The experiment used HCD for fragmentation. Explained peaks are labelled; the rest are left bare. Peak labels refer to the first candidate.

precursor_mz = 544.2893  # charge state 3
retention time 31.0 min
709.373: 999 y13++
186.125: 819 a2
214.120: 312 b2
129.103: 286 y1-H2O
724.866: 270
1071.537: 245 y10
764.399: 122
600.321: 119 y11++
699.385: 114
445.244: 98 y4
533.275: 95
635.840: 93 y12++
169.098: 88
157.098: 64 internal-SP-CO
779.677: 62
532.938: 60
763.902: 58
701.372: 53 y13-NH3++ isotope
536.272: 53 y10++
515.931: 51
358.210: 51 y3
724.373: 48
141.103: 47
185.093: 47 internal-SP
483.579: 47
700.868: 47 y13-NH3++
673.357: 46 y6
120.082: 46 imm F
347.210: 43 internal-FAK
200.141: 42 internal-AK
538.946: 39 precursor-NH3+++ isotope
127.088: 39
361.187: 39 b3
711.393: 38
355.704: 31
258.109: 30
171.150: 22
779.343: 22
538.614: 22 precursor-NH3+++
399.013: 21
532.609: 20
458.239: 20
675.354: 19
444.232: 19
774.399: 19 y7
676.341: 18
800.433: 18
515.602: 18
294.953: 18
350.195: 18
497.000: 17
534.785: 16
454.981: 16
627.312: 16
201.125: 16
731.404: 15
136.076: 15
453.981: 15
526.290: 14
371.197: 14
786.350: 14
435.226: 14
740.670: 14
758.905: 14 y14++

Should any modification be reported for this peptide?
None.

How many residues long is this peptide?
The peptide has 15 residues.

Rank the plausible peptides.
NVFAKPEATEVSPNK (confidence 99%)

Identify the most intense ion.
Peak at m/z 709.373, assigned y13++: the last 13 residues (FAKPEATEVSPNK), charge 2+.